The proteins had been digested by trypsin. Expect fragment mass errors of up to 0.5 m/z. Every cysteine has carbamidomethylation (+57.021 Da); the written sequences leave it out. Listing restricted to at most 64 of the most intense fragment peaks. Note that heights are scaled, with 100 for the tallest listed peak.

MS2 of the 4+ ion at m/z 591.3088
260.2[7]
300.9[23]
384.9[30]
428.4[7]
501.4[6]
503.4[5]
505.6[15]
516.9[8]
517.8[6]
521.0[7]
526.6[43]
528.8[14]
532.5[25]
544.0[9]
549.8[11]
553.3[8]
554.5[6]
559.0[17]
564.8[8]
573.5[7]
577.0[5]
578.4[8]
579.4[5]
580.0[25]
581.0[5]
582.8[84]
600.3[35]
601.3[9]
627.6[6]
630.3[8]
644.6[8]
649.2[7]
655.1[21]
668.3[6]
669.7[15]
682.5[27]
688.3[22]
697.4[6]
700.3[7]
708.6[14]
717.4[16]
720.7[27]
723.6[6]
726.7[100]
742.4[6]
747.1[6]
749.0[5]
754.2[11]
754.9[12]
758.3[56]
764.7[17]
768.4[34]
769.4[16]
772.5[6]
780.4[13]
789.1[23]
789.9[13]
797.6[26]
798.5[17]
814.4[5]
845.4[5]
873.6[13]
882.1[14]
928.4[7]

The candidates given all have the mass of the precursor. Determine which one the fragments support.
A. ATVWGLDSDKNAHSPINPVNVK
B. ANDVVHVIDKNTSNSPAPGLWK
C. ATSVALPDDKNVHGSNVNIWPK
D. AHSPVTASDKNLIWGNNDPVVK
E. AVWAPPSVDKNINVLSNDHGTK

ANDVVHVIDKNTSNSPAPGLWK, listed as B.

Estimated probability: 0.99
Annotation: 726.7 [y20+++], 758.3 [y14++], 600.3 [y5], 768.4 [y7], 384.9 [y7++], 532.5 [b15+++], 300.9 [b3 or y5++], 789.1 [b15-H2O++], 688.3 [y19+++ or b13-H2O++], 655.1 [y18+++], 764.7 [y21+++], 717.4 [b7-H2O], 769.4 [y7 isotope], 528.8 [y10++], 882.1 [b17++], 754.2 [b14++], 601.3 [y5 isotope], 564.8 [b16+++], 700.3 [y13++], 697.4 [b13++], 814.4 [y15++]